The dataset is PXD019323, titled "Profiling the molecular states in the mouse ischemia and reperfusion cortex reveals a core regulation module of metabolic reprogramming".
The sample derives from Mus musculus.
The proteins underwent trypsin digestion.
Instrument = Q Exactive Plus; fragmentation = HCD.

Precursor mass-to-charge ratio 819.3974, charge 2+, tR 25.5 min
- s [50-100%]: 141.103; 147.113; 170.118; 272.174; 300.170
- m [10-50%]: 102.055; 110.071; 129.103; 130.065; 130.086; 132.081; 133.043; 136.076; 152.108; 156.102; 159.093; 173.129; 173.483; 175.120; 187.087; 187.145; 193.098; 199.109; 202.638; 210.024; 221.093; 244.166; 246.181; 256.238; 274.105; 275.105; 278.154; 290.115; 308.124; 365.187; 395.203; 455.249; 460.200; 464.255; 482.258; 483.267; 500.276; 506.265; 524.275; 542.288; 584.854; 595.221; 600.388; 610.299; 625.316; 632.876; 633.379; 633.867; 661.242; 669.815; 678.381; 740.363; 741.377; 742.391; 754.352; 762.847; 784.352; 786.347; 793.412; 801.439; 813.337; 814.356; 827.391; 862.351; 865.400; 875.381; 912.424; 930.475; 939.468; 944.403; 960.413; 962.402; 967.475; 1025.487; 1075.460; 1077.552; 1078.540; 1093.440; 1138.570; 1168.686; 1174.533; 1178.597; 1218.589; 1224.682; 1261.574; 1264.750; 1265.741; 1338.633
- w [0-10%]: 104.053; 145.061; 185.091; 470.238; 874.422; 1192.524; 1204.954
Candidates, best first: {"LWC[+57.0215]TFHDK[+86.0368]SMVK": "90%"}
Monoisotopic mass: 1636.7742 Da; Protein match: Aldo-keto reductase family 1 member B1 (Akr1b1, P45376); Protein's organism: Mus musculus
Fragment annotation:
mz,ion
147.113,y1 +K
246.181,y2 +V
464.255,y4 +SM
678.381,y5 +K[+86.0368]
793.412,y6 +D
930.475,y7 +H
1077.552,y8 +F
1178.597,y9 +T
1338.633,y10 +C[+57.0215]
669.815,y10^2
762.847,y11^2 +W
300.170,b2 +LW
460.200,b3 +C[+57.0215]
960.413,b7
1174.533,b8 +K[+86.0368]
1261.574,b9 +S
129.103,y1-H2O
130.086,y1-NH3
754.352,y11-NH3^2
272.174,a2
104.053,imm(M)
110.071,imm(H)
133.043,imm(C(cam))
159.093,imm(W)